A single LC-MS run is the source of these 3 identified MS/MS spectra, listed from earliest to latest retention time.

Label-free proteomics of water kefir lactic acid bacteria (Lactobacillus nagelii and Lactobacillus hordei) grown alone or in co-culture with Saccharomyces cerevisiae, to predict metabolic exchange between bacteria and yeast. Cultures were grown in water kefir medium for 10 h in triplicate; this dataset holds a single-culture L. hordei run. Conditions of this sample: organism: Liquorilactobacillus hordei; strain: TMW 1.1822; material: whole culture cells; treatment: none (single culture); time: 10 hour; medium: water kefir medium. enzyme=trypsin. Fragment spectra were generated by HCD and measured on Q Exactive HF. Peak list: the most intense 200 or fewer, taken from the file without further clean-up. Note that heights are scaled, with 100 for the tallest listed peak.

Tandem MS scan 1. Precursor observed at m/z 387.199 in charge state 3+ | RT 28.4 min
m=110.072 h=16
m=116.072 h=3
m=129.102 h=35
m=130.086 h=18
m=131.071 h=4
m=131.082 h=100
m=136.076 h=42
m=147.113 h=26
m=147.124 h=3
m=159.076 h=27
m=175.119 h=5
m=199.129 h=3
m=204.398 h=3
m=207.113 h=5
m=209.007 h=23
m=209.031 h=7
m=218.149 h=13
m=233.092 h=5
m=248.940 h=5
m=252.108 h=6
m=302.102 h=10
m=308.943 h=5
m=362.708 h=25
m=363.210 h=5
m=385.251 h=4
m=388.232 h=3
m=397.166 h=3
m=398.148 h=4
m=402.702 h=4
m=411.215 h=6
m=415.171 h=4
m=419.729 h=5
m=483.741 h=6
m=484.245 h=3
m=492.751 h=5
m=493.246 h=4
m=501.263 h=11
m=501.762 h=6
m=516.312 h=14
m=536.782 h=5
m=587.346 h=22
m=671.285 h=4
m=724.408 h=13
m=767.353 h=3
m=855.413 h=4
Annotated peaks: y1 (147.113); y2 (218.149); y5 (516.312); y6 (587.346); y7 (724.408); y7^2+ (362.708); y8^2+ (419.729); y9^2+ (501.263); y10^2+ (536.782); b2 (159.076); y1-18 (129.102); y1-17 (130.086); y8-17^2+ (411.215); y9-17^2+ (492.751); a2 (131.082); int NH (252.108); int YNH (415.171); Imm-H (110.072); Imm-Y (136.076); y7^2+ 13C (363.210); y9^2+ 13C (501.762)
Possible peptides:
* SAYNHAANLAK: 0.99
Molecular formula: C50H78N16O16
Intensity explained: 77%
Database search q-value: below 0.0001
Source protein: Streptomycin biosynthesis protein StrF domain-containing protein (BSQ49_03985, A0A3S6QN82)
Position in protein: 55-65

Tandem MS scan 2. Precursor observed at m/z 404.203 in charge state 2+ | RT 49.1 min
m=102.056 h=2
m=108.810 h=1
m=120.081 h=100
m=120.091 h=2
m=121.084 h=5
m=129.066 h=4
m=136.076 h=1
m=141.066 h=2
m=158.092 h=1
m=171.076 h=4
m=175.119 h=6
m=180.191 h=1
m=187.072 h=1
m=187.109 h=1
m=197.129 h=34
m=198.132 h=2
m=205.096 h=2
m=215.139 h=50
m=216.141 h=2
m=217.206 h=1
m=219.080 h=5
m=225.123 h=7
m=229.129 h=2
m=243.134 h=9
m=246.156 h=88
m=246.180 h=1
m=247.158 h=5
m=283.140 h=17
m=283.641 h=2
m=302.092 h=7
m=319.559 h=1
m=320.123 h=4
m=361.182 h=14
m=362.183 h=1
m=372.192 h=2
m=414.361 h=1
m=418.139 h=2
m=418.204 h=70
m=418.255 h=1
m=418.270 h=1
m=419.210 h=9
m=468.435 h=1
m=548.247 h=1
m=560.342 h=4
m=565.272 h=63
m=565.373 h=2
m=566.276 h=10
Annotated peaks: y1 (175.119); y2 (246.156); y3 (361.182); y4 (418.204); y5 (565.272); y5^2+ (283.140); b2 (243.134); y1-17 (158.092); y2-17 (229.129); y5-17 (548.247); b2-18 (225.123); b3-18 (372.192); a1 (102.056); a2 (215.139); int DA (187.072); int FG (205.096); int FGD (320.123); Imm-F (120.081); Imm-F 13C (121.084); a2 13C (216.141); y2 13C (247.158); y5^2+ 13C (283.641); y3 13C (362.183); y4 13C (419.210); y5 13C (566.276)
Possible peptides:
* ELFGDAR: 0.99
Molecular formula: C35H54N10O12
Intensity explained: 85%
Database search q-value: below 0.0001
Source protein: DNA-binding protein (BSQ49_06695, A0A3S6QQE9)
Position in protein: 94-100

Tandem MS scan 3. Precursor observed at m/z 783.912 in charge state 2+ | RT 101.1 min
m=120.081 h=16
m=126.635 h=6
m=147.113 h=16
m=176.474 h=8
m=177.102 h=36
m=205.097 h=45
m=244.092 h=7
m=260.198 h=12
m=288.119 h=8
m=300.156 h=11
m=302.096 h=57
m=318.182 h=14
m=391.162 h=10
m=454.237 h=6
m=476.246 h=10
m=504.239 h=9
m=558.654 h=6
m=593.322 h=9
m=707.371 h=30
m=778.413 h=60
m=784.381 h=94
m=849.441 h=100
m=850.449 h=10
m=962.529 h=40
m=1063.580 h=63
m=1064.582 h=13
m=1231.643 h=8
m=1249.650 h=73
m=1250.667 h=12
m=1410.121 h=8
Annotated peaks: y1 (147.113); y2 (260.198); y5 (593.322); y6 (707.371); y7 (778.413); y8 (849.441); y9 (962.529); y10 (1063.580); y12 (1249.650); b2 (205.097); b3 (318.182); b5 (504.239); y12-18 (1231.643); a2 (177.102); int GET (288.119); int IGE (300.156); Imm-F (120.081); y8 13C (850.449); y10 13C (1064.582)
Possible peptides:
* GFIGETLAANGFEIK: 0.99
Molecular formula: C72H111N17O22
Intensity explained: 72%
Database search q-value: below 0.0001
Source protein: Mannitol-1-phosphate 5-dehydrogenase (mtlD, A0A3S6QWV4)
Position in protein: 14-28